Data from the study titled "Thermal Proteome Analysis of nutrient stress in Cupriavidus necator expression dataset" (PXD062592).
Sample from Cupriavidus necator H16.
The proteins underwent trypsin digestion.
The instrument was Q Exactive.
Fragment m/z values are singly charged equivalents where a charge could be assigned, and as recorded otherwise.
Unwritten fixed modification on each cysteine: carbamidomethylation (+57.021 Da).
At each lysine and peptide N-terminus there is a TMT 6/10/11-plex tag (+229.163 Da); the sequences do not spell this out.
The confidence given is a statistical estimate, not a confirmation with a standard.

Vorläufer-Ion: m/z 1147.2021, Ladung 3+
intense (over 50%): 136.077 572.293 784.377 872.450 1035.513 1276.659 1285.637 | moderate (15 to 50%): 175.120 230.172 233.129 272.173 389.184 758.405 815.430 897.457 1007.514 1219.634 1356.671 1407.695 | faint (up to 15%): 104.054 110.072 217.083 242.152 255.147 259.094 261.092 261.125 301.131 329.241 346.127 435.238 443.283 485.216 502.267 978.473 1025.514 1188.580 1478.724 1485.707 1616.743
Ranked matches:
1) VNEWGGYLAGMASEEMEAPYQIPDHYPR [99%]
Modifications: only the fixed ones | Molecular formula: C151[13C]4H224N37[15N]O47S2 | Bonds covered: 22 of 27 | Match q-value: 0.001 | Measured neutral mass: 3438.584 Da | Residues whose order the peaks leave open: E3-W4, L8-A9, S13-E15, P23-D24
What each peak is: 1035.51 = b7+; 572.29 = y4+; 784.38 = y6+; 1285.64 = y10+; 1276.66 = b10+; 872.45 = b6+; 136.08 = imm(Y); 1219.63 = b9+; 389.18 = int. PYQ; 272.17 = y2+; 1356.67 = y11+; 1407.70 = b11+; 1007.51 = y8-H2O+; 233.13 = int. PY-CO; 230.17 = intact tag; 758.41 = b4+; 897.46 = y7+; 175.12 = y1+; 815.43 = b5+; 261.13 = int. PY; 104.05 = imm(M); 435.24 = y3+; 110.07 = imm(H); 1025.51 = y8+; 1485.71 = y12+; 1478.72 = b12+; 242.15 = int. QI; 502.27 = int. PYQI; 346.13 = int. SEE; 329.24 = b1+; 259.09 = int. EE; 443.28 = b2+; 1616.74 = y13+; 217.08 = int. SE; 255.15 = y2-NH3+; 301.13 = int. HY; 1188.58 = y9+; 261.09 = int. EM